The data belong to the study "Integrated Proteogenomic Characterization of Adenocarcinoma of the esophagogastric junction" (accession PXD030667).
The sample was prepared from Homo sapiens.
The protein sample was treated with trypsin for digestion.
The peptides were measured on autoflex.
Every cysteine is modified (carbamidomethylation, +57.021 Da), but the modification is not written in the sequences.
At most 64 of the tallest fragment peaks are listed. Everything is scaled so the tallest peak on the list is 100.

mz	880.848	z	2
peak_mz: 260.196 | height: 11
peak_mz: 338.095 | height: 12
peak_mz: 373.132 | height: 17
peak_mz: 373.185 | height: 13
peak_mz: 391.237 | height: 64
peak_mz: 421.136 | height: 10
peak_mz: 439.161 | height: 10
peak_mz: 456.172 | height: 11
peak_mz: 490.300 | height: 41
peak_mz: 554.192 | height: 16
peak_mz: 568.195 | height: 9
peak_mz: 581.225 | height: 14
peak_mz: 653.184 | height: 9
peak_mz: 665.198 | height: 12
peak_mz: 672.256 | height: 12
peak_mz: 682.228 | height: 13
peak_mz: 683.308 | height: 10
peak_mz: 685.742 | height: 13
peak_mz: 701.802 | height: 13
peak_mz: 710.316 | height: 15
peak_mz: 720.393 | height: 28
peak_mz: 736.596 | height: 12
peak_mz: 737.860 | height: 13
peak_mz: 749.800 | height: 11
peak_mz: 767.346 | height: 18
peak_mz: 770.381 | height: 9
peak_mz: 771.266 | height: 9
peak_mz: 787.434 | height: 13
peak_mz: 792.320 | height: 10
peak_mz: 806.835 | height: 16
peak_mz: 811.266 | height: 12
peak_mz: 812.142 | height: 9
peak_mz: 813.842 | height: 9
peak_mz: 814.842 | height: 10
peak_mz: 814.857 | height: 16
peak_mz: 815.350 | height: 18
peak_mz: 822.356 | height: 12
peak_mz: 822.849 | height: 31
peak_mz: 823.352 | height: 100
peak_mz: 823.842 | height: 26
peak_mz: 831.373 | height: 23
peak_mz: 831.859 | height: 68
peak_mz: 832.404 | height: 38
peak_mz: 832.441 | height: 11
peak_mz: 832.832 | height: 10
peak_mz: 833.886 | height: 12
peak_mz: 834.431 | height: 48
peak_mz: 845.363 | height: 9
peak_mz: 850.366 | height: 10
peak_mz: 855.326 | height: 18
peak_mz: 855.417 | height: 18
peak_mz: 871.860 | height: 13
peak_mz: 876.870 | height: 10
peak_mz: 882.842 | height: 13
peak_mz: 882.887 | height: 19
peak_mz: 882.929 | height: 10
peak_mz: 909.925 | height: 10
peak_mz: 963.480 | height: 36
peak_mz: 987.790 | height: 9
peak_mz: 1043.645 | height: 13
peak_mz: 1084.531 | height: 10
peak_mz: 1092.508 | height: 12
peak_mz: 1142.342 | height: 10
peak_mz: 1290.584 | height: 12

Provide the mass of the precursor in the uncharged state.
First m/z − 1.00728, then × 2: 1759.681 Da.

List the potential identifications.
ENET(+79.97)DEENTEVMIK 99%

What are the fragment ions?
y2 = 260.196; b3 = 373.132; y3 = 391.237; b4-H3PO4 = 456.172; y4 = 490.300; y12-H3PO4^2 = 710.316; y6 = 720.393; y13-H3PO4^2 = 767.346; precursor-H3PO4^2 = 831.859; y7 = 834.431; precursor-H2O^2 = 871.860; y8 = 963.480; y9 = 1092.508; b9 = 1142.342; y11-H3PO4 = 1290.584